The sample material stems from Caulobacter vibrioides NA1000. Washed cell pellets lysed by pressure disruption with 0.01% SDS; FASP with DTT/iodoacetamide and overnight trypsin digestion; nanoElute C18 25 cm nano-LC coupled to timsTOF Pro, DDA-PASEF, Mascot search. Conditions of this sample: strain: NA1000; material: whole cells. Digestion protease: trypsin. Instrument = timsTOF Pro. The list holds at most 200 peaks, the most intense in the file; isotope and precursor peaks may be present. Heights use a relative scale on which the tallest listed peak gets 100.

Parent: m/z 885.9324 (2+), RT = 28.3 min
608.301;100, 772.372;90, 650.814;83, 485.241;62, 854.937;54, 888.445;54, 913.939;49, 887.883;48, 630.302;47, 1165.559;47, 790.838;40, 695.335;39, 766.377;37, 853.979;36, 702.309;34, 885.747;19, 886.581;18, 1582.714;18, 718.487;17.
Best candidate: DIIEHSAQM(ox)VEQAGAR [90%]
Modified residues: oxidation on M9 | Molecular formula: C72H119N23O27S | Precursor mass error: +7.7 ppm | Matched intensity: 36% | Bond coverage: 4 of 15 | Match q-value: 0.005 | Protein match: Polar localization protein TipN (tipN, A0A0H3C899) | Location: 556-571 | Taxon: Caulobacter vibrioides | Precursor neutral mass: 1769.850 Da | Order taken from the database: D1-E4, Q8-R16
Ion assignments: y12++ = 650.814, b5 = 608.301, b6 = 695.335, b7 = 766.377, y5-NH3 = 485.241